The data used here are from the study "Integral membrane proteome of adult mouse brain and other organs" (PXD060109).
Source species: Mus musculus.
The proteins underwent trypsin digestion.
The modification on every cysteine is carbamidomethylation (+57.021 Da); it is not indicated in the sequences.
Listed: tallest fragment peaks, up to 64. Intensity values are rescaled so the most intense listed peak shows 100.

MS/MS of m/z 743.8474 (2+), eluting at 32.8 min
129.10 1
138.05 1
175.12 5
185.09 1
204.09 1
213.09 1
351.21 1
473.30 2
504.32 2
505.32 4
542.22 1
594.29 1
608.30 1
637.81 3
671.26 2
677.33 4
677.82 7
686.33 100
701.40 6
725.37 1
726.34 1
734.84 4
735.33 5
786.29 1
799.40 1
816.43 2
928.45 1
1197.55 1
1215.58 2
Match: DPSNQEDVEAARR
Conf.: very strong
PTMs: none; Elemental formula: C58H95N21O25; Explained intensity: 91%; Cleavages seen: 8 of 12; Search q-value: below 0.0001; Species: Mus musculus; Neutral mass: 1485.680 Da; Residues the ladder does not order: N4-Q5, V8-E9, A10-R12
Peak identities:
ion	m/z
y1+	175.12
a2+	185.09
b2+	213.09
y6++	351.21
y4+	473.30
b5+	542.22
y10++	594.29
y11++	637.81
b6+	671.26
y12-H2O++	677.33
y12-NH3++	677.82
y12++	686.33
y6+	701.40
p-H2O++	734.84
p-NH3++	735.33
b7+	786.29
y7-NH3+	799.40
y7+	816.43
y8-NH3+	928.45